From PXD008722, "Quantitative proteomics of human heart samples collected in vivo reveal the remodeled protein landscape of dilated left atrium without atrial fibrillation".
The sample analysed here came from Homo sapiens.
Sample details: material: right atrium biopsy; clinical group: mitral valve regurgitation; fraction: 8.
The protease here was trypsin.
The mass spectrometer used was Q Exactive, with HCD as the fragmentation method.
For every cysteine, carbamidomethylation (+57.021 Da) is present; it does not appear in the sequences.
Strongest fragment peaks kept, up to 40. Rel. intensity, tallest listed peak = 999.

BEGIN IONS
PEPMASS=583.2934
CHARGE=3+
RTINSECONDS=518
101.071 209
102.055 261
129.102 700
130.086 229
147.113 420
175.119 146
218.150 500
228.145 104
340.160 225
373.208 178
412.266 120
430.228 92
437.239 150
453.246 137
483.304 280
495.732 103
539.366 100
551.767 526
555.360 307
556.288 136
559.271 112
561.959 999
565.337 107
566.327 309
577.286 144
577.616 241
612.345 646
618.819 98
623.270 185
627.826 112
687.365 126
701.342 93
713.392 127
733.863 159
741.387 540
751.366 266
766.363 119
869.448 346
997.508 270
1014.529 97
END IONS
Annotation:
147.113	y1 +K
218.150	y2 +A
623.270	y5 +EM(ox)E
751.366	y6 +K
228.145	b2 +AR
412.266	b4 +LA
483.304	b5 +A
612.345	b6 +E
741.387	b7 +E
869.448	b8 +Q
997.508	b9 +Q
627.826	b11^2+ +KE
701.342	b12^2+ +M(ox)
129.102	y1-H2O
130.086	y1-NH3
430.228	y4-CH4SO
559.271	y5-CH4SO
687.365	y6-CH4SO
495.732	y8-NH3^2+
618.819	b11-H2O^2+
713.392	a7
561.959	precursor-CH4SO^3+
577.286	precursor-H2O^3+
577.616	precursor-NH3^3+
101.071	imm. Q
102.055	imm. E
Call: ARLAAEEQQKEM(ox)EAK (99%)
Formula: C71H122N22O27S
Precursor mass error: +0.8 ppm
Bonds covered: 12 of 14
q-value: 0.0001
From protein: Dual specificity calcium/calmodulin-dependent 3',5'-cyclic nucleotide phosphodiesterase 1C (PDE1C, Q14123)
Taxon: Homo sapiens
Precursor neutral mass: 1746.858 Da
Order not shown by the fragments: A1-R2, L3-A4